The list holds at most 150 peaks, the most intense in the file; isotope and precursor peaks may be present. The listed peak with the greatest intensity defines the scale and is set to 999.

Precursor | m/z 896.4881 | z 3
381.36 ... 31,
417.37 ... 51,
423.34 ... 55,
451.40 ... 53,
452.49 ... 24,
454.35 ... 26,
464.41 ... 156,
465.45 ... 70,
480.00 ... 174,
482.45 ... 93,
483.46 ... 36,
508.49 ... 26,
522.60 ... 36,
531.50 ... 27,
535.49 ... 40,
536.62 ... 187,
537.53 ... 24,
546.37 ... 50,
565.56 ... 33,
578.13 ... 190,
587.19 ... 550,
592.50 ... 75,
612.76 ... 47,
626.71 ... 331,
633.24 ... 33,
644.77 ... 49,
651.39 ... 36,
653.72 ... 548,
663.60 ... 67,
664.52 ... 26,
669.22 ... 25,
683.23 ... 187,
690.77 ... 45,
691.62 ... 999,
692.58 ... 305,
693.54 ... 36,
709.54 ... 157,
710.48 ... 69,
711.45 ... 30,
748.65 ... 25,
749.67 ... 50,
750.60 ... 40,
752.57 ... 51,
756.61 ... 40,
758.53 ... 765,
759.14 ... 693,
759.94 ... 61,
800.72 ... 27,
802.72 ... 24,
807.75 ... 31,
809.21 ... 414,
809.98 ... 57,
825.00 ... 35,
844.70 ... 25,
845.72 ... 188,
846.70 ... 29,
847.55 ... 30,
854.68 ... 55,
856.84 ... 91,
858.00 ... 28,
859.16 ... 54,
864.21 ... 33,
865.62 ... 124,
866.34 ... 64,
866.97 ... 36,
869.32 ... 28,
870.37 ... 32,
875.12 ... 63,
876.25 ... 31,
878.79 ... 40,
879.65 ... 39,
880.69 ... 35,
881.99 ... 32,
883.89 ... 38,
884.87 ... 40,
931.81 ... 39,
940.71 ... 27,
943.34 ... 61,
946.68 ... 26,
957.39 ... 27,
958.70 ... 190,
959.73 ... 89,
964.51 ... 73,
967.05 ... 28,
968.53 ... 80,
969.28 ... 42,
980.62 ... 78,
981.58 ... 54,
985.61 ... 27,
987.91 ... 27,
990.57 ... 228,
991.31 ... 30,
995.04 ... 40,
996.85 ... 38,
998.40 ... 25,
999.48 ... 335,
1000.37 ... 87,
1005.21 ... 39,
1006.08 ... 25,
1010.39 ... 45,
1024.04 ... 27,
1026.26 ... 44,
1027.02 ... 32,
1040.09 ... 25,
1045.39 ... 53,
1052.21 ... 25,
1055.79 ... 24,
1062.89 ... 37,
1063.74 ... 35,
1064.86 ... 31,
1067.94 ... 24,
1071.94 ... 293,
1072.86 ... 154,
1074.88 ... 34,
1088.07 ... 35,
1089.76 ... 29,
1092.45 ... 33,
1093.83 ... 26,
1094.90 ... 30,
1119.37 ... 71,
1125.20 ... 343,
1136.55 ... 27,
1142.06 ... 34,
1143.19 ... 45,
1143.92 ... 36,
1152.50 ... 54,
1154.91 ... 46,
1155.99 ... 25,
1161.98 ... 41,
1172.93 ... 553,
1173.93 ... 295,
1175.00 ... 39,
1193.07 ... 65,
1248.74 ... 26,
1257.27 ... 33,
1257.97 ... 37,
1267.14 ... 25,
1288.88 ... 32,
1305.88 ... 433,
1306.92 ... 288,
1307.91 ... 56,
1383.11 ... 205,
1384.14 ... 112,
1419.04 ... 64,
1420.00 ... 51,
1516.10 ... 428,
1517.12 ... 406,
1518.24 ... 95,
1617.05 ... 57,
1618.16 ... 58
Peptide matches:
  (tmtpro)-ETGVPGLLTPLPDLDGVYELER [0.99]
Modifications: a TMTpro tag on the N-terminus | Explained intensity: 59% | Cleavages seen: 14 of 21 | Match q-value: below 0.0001 | Species: Homo sapiens | Stretches of unproven order: E1-T2, P5-G6, P12-D13, G16-V17, Y18-E19, L20-R22
Assignments: y3 (417.37); b7++ (480.00); b2 (535.49); b8++ (536.62); b9++ (587.19); b3 (592.50); y11++ (653.72); b11-H2O++ (683.23); b4 (691.62); b4 isotope (692.58); y5 (709.54); y5 isotope (710.48); y13++ (758.53); y14++ (809.21); b6 (845.72); b6 isotope (846.70); y15-H2O++ (856.84); y7 (865.62); b7 (958.70); b7 isotope (959.73); y8 (980.62); y8 isotope (981.58); y18++ (999.48); b8 or b18++ (1071.94); y9 (1093.83); b9-H2O (1154.91); b9-H2O isotope (1155.99); b9 (1172.93); b9 isotope (1173.93); y11 (1305.88); y11 isotope (1306.92); b11 (1383.11); b11 isotope (1384.14); y12 (1419.04); y12 isotope (1420.00); y13 (1516.10); y13 isotope (1517.12); y14 (1617.05); y14 isotope (1618.16)

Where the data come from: Organism: Homo sapiens. Recorded for this sample: strain: Ramos; material: cells. Proteolysis was carried out with trypsin. The experiment used CID for fragmentation. Low-resolution MS/MS; allow 0.5 m/z on fragment masses.